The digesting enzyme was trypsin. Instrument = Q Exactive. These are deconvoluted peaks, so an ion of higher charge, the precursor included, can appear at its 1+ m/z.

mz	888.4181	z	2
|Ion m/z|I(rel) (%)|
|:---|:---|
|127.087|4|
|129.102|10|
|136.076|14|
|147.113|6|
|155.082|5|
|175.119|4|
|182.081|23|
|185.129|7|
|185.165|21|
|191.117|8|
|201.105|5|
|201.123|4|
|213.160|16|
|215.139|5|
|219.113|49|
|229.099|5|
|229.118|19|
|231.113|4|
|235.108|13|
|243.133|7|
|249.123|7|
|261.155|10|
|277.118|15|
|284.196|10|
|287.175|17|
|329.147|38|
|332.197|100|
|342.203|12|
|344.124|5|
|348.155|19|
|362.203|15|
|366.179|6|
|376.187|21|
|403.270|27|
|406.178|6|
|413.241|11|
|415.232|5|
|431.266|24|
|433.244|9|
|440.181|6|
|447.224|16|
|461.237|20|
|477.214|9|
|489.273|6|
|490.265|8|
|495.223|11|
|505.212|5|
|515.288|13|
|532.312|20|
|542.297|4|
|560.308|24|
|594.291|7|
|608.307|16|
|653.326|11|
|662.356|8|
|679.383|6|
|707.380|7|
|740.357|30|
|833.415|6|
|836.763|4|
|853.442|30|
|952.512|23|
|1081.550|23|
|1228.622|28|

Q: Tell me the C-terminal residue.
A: The residue is lysine (K).

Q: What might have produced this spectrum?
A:
  DFGPMFEVLSYQTGGK	99%

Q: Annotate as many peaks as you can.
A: 129.102 -> y1-H2O, 136.076 -> immonium Y, 147.113 -> y1, 235.108 -> a2, 261.155 -> y3, 342.203 -> int EVL, 362.203 -> y4, 376.187 -> int FEV, 489.273 -> int FEVL, 490.265 -> y5, 505.212 -> int PMFE, 653.326 -> y6, 740.357 -> y7, 853.442 -> y8, 952.512 -> y9, 1081.550 -> y10, 1228.622 -> y11